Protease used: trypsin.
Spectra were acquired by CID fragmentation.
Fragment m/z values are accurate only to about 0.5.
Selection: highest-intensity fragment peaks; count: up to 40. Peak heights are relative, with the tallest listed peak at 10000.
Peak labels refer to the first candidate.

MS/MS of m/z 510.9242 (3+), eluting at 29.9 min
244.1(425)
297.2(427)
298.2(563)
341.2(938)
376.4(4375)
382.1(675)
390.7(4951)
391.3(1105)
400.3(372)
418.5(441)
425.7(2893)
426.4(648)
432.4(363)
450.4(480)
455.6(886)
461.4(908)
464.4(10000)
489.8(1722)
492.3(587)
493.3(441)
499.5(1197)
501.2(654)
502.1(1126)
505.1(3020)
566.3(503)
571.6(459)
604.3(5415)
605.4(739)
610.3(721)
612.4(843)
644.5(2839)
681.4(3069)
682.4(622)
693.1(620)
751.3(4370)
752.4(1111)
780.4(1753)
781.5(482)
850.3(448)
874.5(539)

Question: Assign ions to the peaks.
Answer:
604.3 y5+
751.3 y6+
376.4 y6++
850.3 y7+
425.7 y7++
461.4 y8++
566.3 y10++
644.5 y11++
244.1 b2+
400.3 b3+
610.3 b5+
681.4 b6+
341.2 b6++
780.4 b7+
390.7 b7++
464.4 b8++
693.1 b12++
605.4 y5+ iso1
682.4 b6+ iso1
752.4 y6+ iso1
781.5 b7+ iso1

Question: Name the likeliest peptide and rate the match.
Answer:
* DQRPIAVM(ox)VDNEK, 0.99

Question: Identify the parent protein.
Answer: DUF3048 domain-containing protein (SAMN02745229_01244, A0A1M5X2G3, Butyrivibrio fibrisolvens), residues 89 to 101.

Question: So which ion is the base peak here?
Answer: m/z 464.4 is labelled b8++, which refers to the first 8 residues (DQRPIAVM), charge 2+.

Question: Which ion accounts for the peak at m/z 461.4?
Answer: The signal at m/z 461.4 corresponds to y8++, namely the last 8 residues (AVMVDNEK), charge 2+.

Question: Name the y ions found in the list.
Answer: y5, y6, y7, y8, y10 and y11.